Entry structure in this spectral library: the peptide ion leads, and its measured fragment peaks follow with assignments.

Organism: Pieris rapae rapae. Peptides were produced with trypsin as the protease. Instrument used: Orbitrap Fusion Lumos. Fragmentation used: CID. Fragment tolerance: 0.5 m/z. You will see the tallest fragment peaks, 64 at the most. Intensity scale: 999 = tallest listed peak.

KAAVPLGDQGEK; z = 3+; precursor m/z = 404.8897
171.08 ... 102;
172.06 ... 78;
230.96 ... 15;
234.21 ... 234 b5^2+;
240.07 ... 85;
246.95 ... 14;
268.10 ... 16;
276.59 ... 157;
288.87 ... 14;
290.89 ... 999 b6^2+;
291.79 ... 29;
306.95 ... 121;
307.90 ... 20;
308.94 ... 26;
310.91 ... 18;
313.90 ... 24;
317.16 ... 150 y6^2+;
319.21 ... 90 b7^2+;
330.01 ... 24;
333.03 ... 30 y3;
344.92 ... 21;
352.20 ... 28;
357.46 ... 20;
358.97 ... 31;
360.92 ... 14;
361.88 ... 23;
363.60 ... 19;
367.26 ... 21;
369.05 ... 50;
370.09 ... 287 b4;
371.18 ... 39 b4 M+1;
374.46 ... 45;
376.88 ... 14;
378.17 ... 56;
378.90 ... 13;
382.02 ... 17;
383.39 ... 21;
385.08 ... 20;
386.03 ... 46;
386.94 ... 608;
387.91 ... 111;
393.38 ... 61;
394.27 ... 18;
395.28 ... 67;
396.30 ... 82;
398.98 ... 28;
422.20 ... 99 y8^2+;
440.82 ... 55 b9^2+;
461.16 ... 22 y4;
467.18 ... 307 b5;
468.18 ... 125 b5 M+1;
486.30 ... 64;
497.99 ... 21;
503.87 ... 27;
507.64 ... 25;
533.80 ... 51;
535.78 ... 21;
576.18 ... 37 y5;
580.28 ... 51 b6;
581.21 ... 18 b6 M+1;
615.13 ... 22;
633.18 ... 472 y6;
634.18 ... 143 y6 M+1;
746.24 ... 26 y7
Probability: 99%

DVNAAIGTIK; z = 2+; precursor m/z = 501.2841
187.08 ... 321 a2;
188.09 ... 42;
215.07 ... 344 b2;
215.99 ... 39;
260.29 ... 37;
311.06 ... 29 b3-H2O;
329.07 ... 162 b3;
361.18 ... 148 y3;
362.05 ... 28 y3 M+1;
372.09 ... 29 a4;
394.26 ... 387 y8^2+;
400.11 ... 307 b4;
401.06 ... 63 b4 M+1;
418.19 ... 396 y4;
419.20 ... 97 y4 M+1;
428.06 ... 23;
429.10 ... 25;
438.97 ... 28;
443.18 ... 25 a5;
443.99 ... 44;
449.00 ... 28;
452.60 ... 42;
456.95 ... 84;
458.03 ... 46;
462.43 ... 24;
465.72 ... 86;
466.77 ... 81;
469.30 ... 34;
471.15 ... 219 b5;
472.15 ... 50 b5 M+1;
474.58 ... 106;
475.95 ... 28;
481.32 ... 36;
482.90 ... 167;
483.90 ... 179;
485.48 ... 79;
486.13 ... 33;
489.04 ... 25;
489.91 ... 24;
492.39 ... 786 precursor-H2O^2+;
493.23 ... 147;
494.75 ... 54;
495.54 ... 27;
531.23 ... 273 y5;
532.21 ... 71 y5 M+1;
567.24 ... 46 b6-NH3;
577.89 ... 29;
584.27 ... 263 b6;
585.20 ... 44;
602.29 ... 456 y6;
603.24 ... 137 y6 M+1;
613.04 ... 31;
624.27 ... 43 b7-NH3;
641.21 ... 97 b7;
642.25 ... 61;
649.26 ... 26;
666.32 ... 25;
673.30 ... 250 y7;
674.32 ... 108 y7 M+1;
742.32 ... 32 b8;
787.39 ... 999 y8;
788.36 ... 346 y8 M+1;
789.27 ... 59;
897.32 ... 62
Probability: 99%